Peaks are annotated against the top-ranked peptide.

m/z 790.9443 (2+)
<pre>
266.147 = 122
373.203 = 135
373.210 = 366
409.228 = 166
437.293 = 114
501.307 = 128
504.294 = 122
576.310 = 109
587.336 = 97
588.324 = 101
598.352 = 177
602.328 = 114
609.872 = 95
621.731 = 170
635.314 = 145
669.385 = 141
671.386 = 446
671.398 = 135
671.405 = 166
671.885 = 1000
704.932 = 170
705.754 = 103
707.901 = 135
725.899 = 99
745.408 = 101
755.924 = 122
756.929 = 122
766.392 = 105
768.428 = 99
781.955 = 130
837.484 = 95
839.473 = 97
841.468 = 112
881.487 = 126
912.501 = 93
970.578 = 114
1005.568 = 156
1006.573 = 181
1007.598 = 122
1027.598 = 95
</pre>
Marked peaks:
ion	m/z
y3+	373.210
y4+	501.307
y6+	669.385
y8+	837.484
y10+	1005.568
y12++	587.336
y14++	671.386
b7+	576.310
b10+	841.468
b11+	912.501
y10+ 13C	1006.573
Possible identities:
* APAPAPAPAPAPAKPKE (0.99)
Mods: none; Calculated mass: 1579.8722 Da; Intensity explained: 30%; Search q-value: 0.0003; Source protein: Myosin light chain 1/3, skeletal muscle isoform (Myl1, P05977); Measured neutral mass: 1579.874 Da

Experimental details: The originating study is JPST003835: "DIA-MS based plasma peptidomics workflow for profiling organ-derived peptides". Source species: Mus musculus. No protease was used to prepare these peptides. Acquisition instrument: timsTOF HT.